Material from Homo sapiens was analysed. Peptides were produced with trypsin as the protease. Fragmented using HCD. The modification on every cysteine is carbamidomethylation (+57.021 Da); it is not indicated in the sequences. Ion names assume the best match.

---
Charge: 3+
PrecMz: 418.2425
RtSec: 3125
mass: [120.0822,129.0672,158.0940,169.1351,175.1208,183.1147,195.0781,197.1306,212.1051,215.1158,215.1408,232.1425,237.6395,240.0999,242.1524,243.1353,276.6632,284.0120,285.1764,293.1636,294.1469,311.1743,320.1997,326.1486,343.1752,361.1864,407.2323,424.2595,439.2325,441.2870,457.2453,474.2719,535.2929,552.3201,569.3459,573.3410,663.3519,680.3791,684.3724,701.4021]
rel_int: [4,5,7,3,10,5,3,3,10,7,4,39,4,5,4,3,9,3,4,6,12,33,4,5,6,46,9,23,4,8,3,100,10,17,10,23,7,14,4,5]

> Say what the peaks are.
y1-NH3 (158.0940) | internal PV-CO (169.1351) | y1 (175.1208) | b2-NH3 (195.0781) | internal PV (197.1306) | b2 (212.1051) | y2-NH3 (215.1158) | internal LE-CO (215.1408) | y2 (232.1425) | y4++ (237.6395) | internal LQ (242.1524) | internal LE (243.1353) | b3-H2O (293.1636) | b3-NH3 (294.1469) | b3 (311.1743) | y3-H2O (343.1752) | y3 (361.1864) | b4-NH3 (407.2323) | b4 (424.2595) | y4-NH3 (457.2453) | y4 (474.2719) | b5-NH3 (535.2929) | b5 (552.3201) | y5 (573.3410) | b6-NH3 (663.3519) | b6 (680.3791) | y6-NH3 (684.3724) | y6 (701.4021)

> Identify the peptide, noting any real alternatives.
NPVLQQVLEGR
Estimated confidence: high

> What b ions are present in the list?
b2, b3, b4, b5 and b6.